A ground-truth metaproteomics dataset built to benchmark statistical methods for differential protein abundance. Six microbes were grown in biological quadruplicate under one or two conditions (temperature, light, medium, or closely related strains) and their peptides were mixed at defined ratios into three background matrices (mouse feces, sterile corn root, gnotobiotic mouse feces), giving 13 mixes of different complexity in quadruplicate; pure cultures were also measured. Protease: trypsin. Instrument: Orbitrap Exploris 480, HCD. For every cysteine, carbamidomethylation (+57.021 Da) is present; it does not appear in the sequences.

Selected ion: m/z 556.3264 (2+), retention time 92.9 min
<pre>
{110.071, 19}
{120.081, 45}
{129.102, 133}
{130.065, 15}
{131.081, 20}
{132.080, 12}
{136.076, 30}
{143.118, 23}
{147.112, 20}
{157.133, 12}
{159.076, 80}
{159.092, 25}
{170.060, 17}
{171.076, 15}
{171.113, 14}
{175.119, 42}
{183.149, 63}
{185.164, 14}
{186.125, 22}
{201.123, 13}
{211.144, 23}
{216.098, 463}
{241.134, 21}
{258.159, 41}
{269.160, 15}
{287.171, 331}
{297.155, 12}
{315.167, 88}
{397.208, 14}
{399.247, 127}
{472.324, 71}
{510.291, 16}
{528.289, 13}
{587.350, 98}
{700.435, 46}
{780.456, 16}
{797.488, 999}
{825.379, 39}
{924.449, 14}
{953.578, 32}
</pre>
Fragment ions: y(1) 175.119; y(4) 472.324; y(5) 587.350; y(6) 700.435; y(7) 797.488; y(7)++ 399.247; y(9) 953.578; b(2) 159.076; b(3) 216.098; b(4) 315.167; y(7)-NH3 780.456; b(4)-H2O 297.155; a(2) 131.081; a(4) 287.171; internal-PI-CO 183.149; internal-PI 211.144; internal-PIDA 397.208; internal-PIDAL 510.291
Plausible peptides:
* TGGVPIDALIR | 99%
Modifications: none; Chemical formula: C49H86N14O15; Mass error: -1.3 ppm; Share of listed intensity explained: 82%; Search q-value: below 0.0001; Observed mass: 1110.638 Da; Order taken from the database: T1-G2, A8-I10